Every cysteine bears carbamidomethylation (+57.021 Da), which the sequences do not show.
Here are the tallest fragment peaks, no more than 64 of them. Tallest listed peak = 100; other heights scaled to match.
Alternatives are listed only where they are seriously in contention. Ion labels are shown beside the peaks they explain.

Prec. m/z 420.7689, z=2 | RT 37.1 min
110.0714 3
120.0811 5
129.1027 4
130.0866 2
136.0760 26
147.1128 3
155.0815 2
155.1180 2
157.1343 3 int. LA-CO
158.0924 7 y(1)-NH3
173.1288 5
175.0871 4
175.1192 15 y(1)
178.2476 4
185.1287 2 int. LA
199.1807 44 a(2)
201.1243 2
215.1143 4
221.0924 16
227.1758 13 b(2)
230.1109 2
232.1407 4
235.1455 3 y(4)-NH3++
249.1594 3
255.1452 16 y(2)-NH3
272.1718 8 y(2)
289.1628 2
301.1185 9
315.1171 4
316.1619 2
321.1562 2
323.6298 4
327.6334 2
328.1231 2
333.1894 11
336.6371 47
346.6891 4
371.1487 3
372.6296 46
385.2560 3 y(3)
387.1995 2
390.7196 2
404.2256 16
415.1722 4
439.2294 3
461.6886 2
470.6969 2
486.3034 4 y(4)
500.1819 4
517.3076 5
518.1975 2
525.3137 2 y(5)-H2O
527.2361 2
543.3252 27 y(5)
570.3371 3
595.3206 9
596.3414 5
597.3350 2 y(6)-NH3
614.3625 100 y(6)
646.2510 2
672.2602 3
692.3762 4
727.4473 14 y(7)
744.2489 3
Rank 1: LLAGTLPR (99%)
Modified residues: none; Calculated monoisotopic mass: 839.5229 Da; Precursor mass error: +0.4 ppm; Matched intensity: 47%; Bonds covered: 7 of 7; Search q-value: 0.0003

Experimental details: The biological material was derived from Moorella thermoacetica ATCC 39073. Sample details: strain: ATCC 39073. The peptides come from proteins digested with trypsin. Spectra were recorded on Orbitrap Fusion Lumos using HCD fragmentation.